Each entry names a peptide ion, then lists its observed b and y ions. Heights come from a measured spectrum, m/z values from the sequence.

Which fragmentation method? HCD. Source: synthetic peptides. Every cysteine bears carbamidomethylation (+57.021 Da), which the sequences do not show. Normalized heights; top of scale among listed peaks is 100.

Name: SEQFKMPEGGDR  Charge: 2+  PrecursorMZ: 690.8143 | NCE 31
175.119	20	y1
217.082	16	b2
315.646	1	y6++
345.140	39	b3
347.167	1	y3
404.189	14	y4
445.213	4	y8++
492.209	15	b4
518.748	4	y9++
533.231	3	y5
582.777	12	y10++
620.304	4	b5
630.284	100	y6
647.298	3	y11++
751.344	22	b6
761.325	65	y7
848.397	1	b7
889.420	38	y8
977.440	1	b8
1036.488	25	y9
1164.547	5	y10
1206.510	2	b11

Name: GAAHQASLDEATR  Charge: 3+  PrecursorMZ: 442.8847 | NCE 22
129.066	4	b2
175.119	6	y1
276.167	10	y2
296.140	20	y5++
312.148	14	b7++
347.204	38	y3
352.682	10	y6++
368.690	6	b8++
426.204	26	b9++
476.246	49	y4
536.258	20	b6
591.273	100	y5
599.794	15	y11++
623.290	39	b7
704.357	14	y6
736.374	12	b8
851.401	10	b9

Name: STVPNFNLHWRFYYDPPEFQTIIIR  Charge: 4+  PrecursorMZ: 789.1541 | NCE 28
175.119	18	y1
189.087	33	b2
288.155	3	b3
288.203	14	y2
372.242	2	y6++
401.287	44	y3
445.777	3	y7++
514.371	45	y4
558.824	13	y9++
607.351	75	y10++
615.419	100	y5
743.477	52	y6
750.381	2	b12++
804.380	3	b19+++
831.912	3	b13++
890.546	41	y7
913.444	6	b14++
918.443	3	b22+++
923.803	2	y21+++
956.154	41	y22+++
970.958	51	b15++
979.512	3	y15++
989.176	5	y23+++
1010.505	6	b9
1019.588	22	y8
1072.552	7	y16++
1116.641	22	y9
1132.532	22	b18++
1141.081	4	y17++
1197.623	6	y18++
1206.066	3	b19++
1213.694	60	y10
1254.645	3	y19++
1328.721	6	y11
1491.784	2	y12
1940.908	7	b15

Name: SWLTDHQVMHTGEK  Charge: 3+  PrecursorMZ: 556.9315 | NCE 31
147.113	15	y1
274.119	43	b2
333.177	5	y3
434.225	15	y4
533.759	19	y9++
571.283	9	y5
591.272	11	y10++
641.796	42	y11++
698.338	100	y12++
702.324	11	y6
801.392	11	y7
929.451	10	y8

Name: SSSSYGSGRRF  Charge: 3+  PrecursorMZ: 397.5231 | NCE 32
166.086	3	y1
175.071	25	b2
322.187	4	y2
340.185	19	y6++
421.717	31	y7++
465.233	42	y8++
508.749	100	y9++
552.265	40	y10++
679.363	6	y6

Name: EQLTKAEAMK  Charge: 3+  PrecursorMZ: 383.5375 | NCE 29
147.113	50	y1
258.108	3	b2
278.153	19	y2
339.186	28	y6++
349.190	35	y3
389.710	55	y7++
446.252	32	y8++
478.233	23	y4
549.270	100	y5
677.365	38	y6
778.413	28	y7